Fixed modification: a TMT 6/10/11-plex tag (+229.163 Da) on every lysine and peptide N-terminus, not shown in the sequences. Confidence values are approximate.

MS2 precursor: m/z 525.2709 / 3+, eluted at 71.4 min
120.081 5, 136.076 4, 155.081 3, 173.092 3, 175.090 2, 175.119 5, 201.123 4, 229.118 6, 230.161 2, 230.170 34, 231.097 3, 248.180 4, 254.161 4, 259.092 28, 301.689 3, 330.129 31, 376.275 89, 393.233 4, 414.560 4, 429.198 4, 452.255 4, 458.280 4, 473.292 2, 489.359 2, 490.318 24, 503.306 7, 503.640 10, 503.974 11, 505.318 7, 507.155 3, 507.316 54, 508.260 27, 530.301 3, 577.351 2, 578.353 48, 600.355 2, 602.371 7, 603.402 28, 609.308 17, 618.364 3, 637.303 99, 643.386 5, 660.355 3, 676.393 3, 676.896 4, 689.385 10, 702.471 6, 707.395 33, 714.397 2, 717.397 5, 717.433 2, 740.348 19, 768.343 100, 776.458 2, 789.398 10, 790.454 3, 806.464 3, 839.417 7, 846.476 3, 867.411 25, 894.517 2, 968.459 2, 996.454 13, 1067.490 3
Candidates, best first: {"YDEMVEAMK": "secure, 99%"}
Precursor mass error: -1.6 ppm; Explained intensity: 69%; Backbone bonds with an ion: 8 of 8; Measured neutral mass: 1572.791 Da; Residues the ladder does not order: none
Marked peaks:
120.081 5 "unknown", 136.076 4 "immonium Y", 155.081 3 "unknown", 173.092 3 "unknown", 175.090 2 "unknown", 175.119 5 "unknown", 201.123 4 "internal VE-CO", 229.118 6 "internal VE", 230.161 2 "unknown", 230.170 34 "tag ion", 231.097 3 "unknown", 248.180 4 "unknown", 254.161 4 "y2 2+", 259.092 28 "unknown", 301.689 3 "unknown", 330.129 31 "unknown", 376.275 89 "y1", 393.233 4 "b1", 414.560 4 "unknown", 429.198 4 "unknown", 452.255 4 "unknown", 458.280 4 "unknown", 473.292 2 "unknown", 489.359 2 "unknown", 490.318 24 "unknown", 503.306 7 "unknown", 503.640 10 "unknown", 503.974 11 "unknown", 505.318 7 "unknown", 507.155 3 "unknown", 507.316 54 "y2", 508.260 27 "b2", 530.301 3 "unknown", 577.351 2 "unknown", 578.353 48 "y3", 600.355 2 "unknown", 602.371 7 "unknown", 603.402 28 "unknown", 609.308 17 "a3", 618.364 3 "unknown", 637.303 99 "b3", 643.386 5 "unknown", 660.355 3 "unknown", 676.393 3 "unknown", 676.896 4 "unknown", 689.385 10 "y4-H2O", 702.471 6 "unknown", 707.395 33 "y4", 714.397 2 "unknown", 717.397 5 "unknown", 717.433 2 "unknown", 740.348 19 "a4", 768.343 100 "b4", 776.458 2 "unknown", 789.398 10 "unknown", 790.454 3 "unknown", 806.464 3 "y5", 839.417 7 "a5", 846.476 3 "unknown", 867.411 25 "b5", 894.517 2 "unknown", 968.459 2 "a6", 996.454 13 "b6", 1067.490 3 "b7"

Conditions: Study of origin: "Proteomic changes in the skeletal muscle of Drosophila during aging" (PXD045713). Species of origin: Drosophila melanogaster. Sample details: run type: fraction series; strain: w1118; material: thorax (skeletal muscle), male; mixed conditions: age 1 week and 8 weeks; fraction: 12. The peptides come from proteins digested with trypsin. Instrument: Orbitrap Fusion; fragmentation: HCD.